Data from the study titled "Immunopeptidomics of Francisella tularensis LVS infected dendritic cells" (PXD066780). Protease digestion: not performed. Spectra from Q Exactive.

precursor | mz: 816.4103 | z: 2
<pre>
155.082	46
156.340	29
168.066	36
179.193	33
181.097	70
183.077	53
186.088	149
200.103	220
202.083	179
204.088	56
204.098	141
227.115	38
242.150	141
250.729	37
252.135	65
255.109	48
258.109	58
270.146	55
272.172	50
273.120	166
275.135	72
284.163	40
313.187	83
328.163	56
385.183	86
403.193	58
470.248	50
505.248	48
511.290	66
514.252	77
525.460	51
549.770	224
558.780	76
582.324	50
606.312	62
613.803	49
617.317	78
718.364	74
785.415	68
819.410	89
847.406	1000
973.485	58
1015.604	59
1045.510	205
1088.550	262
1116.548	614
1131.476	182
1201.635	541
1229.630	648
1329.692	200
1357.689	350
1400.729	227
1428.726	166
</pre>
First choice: ARQNFTEPTAIQAQG (prob. 0.99)
Chemical formula: C69H110N22O24; Calculated monoisotopic mass: 1630.8063 Da; Precursor error: -0.2 ppm; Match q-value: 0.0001; Precursor neutral mass: 1630.806 Da; Residues the ladder does not order: A1-N4, P8-T9, Q14-G15
Peak labels: 204.098 is y_2; 275.135 is y_3; 403.193 is y_4; 785.415 is y_8; 470.248 is b_4; 617.317 is b_5; 718.364 is b_6; 847.406 is b_7; 1045.510 is b_9; 1116.548 is b_10; 558.780 is b_10(2+); 1229.630 is b_11; 1357.689 is b_12; 1428.726 is b_13; 186.088 is y_2-H2O; 258.109 is y_3-NH3; 385.183 is y_4-H2O; 514.252 is b_9-H2O(2+); 549.770 is b_10-H2O(2+); 606.312 is b_11-H2O(2+); 819.410 is a_7; 1088.550 is a_10; 1201.635 is a_11; 1329.692 is a_12; 1400.729 is a_13; 200.103 is int QA; 242.150 is int IQ; 252.135 is int PTA-H2O; 270.146 is int PTA; 313.187 is int AIQ; 328.163 is int QAQ; 511.290 is int PTAIQ; 582.324 is int PTAIQA